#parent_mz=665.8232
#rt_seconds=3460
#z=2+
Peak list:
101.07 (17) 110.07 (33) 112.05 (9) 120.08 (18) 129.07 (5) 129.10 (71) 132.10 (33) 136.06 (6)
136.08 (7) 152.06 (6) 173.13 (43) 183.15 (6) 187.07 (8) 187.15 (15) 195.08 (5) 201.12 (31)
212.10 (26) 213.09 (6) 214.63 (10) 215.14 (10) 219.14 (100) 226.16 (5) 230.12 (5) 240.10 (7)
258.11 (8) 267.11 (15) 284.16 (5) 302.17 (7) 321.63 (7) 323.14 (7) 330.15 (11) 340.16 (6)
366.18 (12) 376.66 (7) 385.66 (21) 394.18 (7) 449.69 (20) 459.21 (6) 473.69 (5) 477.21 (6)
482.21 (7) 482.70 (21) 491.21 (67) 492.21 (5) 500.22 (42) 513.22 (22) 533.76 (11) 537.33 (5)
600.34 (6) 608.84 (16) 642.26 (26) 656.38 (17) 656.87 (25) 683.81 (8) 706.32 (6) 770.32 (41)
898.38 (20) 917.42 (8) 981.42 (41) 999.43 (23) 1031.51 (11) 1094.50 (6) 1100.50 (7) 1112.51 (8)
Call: HEVM(+15.99)EQQTLSI, 0.50; HEVM(+15.99)EQQTISI, 0.50
These differ only by I and L, which have the same mass.
Observed mass: 1329.632 Da
Annotation (top candidate):
* 219.14 = y2
* 491.21 = b8-H2O++
* 500.22 = b8++
* 770.32 = b6
* 981.42 = b8-H2O
* 132.10 = y1
* 110.07 = immonium H
* 201.12 = y2-H2O
* 642.26 = b5
* 212.10 = int QT-H2O
* 999.43 = b8
* 513.22 = b4
* 385.66 = b6++
* 449.69 = b7++
* 898.38 = b7
* 101.07 = immonium Q
* 267.11 = b2
* 187.15 = int TL-CO
* 366.18 = b3
* 215.14 = int TL
* 1112.51 = b9
* 258.11 = int EQ
* 376.66 = b6-H2O++
* 240.10 = int EQ-H2O
* 302.17 = int TLS
* 321.63 = b5++
* 1094.50 = b9-H2O
* 706.32 = b6-CH4SO
* 230.12 = int QT
* 284.16 = int TLS-H2O

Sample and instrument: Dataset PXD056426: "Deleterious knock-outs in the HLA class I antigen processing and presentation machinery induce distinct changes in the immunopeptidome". Biological source: Homo sapiens. Sample conditions: strain: HAP1; material: cultured cells; extract: HLA class I immunopeptides (W6/32 immunoprecipitation). Note that the peptides were measured with no protease digestion. MS/MS on Q Exactive HF, fragmentation by HCD.